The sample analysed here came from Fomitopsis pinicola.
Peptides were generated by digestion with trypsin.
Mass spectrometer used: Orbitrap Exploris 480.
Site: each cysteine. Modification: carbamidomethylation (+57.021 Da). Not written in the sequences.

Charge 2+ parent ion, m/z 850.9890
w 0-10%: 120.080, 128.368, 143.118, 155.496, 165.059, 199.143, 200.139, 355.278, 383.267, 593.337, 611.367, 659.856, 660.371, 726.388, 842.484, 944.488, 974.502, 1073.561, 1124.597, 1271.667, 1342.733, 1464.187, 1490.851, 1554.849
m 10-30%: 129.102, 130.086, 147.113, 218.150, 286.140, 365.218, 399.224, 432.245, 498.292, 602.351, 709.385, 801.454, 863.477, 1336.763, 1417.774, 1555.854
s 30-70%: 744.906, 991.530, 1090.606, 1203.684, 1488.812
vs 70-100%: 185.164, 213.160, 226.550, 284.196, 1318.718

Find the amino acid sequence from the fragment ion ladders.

Since the precursor at m/z 850.9890 has charge 2+, its neutral mass is 1699.963 Da.

Beginning at water plus a proton (19.018), read the y ions from the C-terminus:
y1 147.113: +128.095 = K
y2 218.150: +71.037 = A
y3 365.218: +147.068 = F
y5 593.337: +228.119 = tentatively D + L/I, or E + V, order unknown
y7 863.477: +270.140 = tentatively N + R, order unknown
y8 991.530: +128.053 = Q
y9 1090.606: +99.076 = V
y10 1203.684: +113.078 = L/I
y11 1318.718: +115.034 = D
y12 1417.774: +99.056 = V
y13 1488.812: +71.038 = A
Remainder from the last y ion to MH+: 212.16 = tentatively L/I + V, order unknown

b ions: N-terminus first, starting mass one proton (1.007):
b2 213.160: +212.153 = tentatively L/I + V, order unknown
b3 284.196: +71.036 = A
b4 383.267: +99.071 = V
b5 498.292: +115.025 = D
b6 611.367: +113.075 = L/I
b 1336.763: +725.396 = a gap, not read here
b 1554.849: +218.086 = tentatively A + F, or A + M(+15.99), or M + S, order unknown
Difference between MH+ less water and the last b ion: 128.11 = K

Reading, N- to C-terminus: <gap 212.153>AVDLVQ<gap 270.140><gap 228.119>FAK (unresolved stretches are given as masses). L stands for leucine or isoleucine, which have the same mass.

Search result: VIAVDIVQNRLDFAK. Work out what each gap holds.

VI accounts for the 212.153 gap (calc. 212.152).
NR accounts for the 270.140 gap (calc. 270.144).
LD accounts for the 228.119 gap (calc. 228.111).
Peptide mass: 1699.962 Da (calculated).

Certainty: high, 99%
Fragment ions: Imm-F = 120.080; y1-H2O = 129.102; y1-NH3 = 130.086; y1 = 147.113; a2 = 185.164; y2-H2O = 200.139; b2 = 213.160; y2 = 218.150; b3 = 284.196; internal AVD = 286.140; y3 = 365.218; b4 = 383.267; internal IAVD = 399.224; y7++ = 432.245; b5 = 498.292; y5 = 593.337; y10++ = 602.351; b6 = 611.367; y11++ = 659.856; b12-NH3++ = 660.371; y12++ = 709.385; y13++ = 744.906; y14++ = 801.454; p-NH3++ = 842.484; y7 = 863.477; y8-NH3 = 974.502; y8 = 991.530; y9-NH3 = 1073.561; y9 = 1090.606; y10 = 1203.684; y11 = 1318.718; b12 = 1336.763; y12 = 1417.774; y13 = 1488.812; b14 = 1554.849; b14 iso1 = 1555.854